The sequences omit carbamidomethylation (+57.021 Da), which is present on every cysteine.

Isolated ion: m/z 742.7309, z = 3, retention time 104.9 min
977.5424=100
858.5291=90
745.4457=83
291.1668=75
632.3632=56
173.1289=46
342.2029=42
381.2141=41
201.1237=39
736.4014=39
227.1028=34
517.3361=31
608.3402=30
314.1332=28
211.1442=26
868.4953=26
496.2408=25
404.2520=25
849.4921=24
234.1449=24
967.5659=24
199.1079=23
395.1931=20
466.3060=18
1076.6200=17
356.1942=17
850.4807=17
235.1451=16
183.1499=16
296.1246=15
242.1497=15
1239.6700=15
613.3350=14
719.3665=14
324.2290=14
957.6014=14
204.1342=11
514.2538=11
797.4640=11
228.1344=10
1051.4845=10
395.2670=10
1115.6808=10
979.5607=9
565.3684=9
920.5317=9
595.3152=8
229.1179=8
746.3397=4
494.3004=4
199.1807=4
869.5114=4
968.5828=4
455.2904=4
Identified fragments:
mz,ion
204.1342,y2 +GK
291.1668,y3 +S
404.2520,y4 +L
517.3361,y5 +L
632.3632,y6 +D
745.4457,y7 +L
858.5291,y8 +L
957.6014,y9 +V
201.1237,b2 +VT
514.2538,b5 +PES
496.2408,b5-H2O
595.3152,b6-H2O
173.1289,a2
199.1079,internal-TP
227.1028,internal-PE
229.1179,internal-LD
296.1246,internal-PES-H2O
314.1332,internal-PES
342.2029,internal-LLD
455.2904,internal-LLDL
Best candidate: VTPESVTYSFGTVLLDLLSGK
Estimated probability: 0.90
Modified residues: none
Molecular formula: C102H164N22O33
Monoisotopic mass: 2225.1831 Da
Precursor error: -5.5 ppm
Bonds covered: 10 of 20
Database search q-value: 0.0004
Observed mass: 2225.171 Da

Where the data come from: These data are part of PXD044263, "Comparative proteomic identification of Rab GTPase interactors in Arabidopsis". Sampled organism(s): Arabidopsis thaliana. The proteins underwent trypsin digestion. Acquisition instrument: Q Exactive.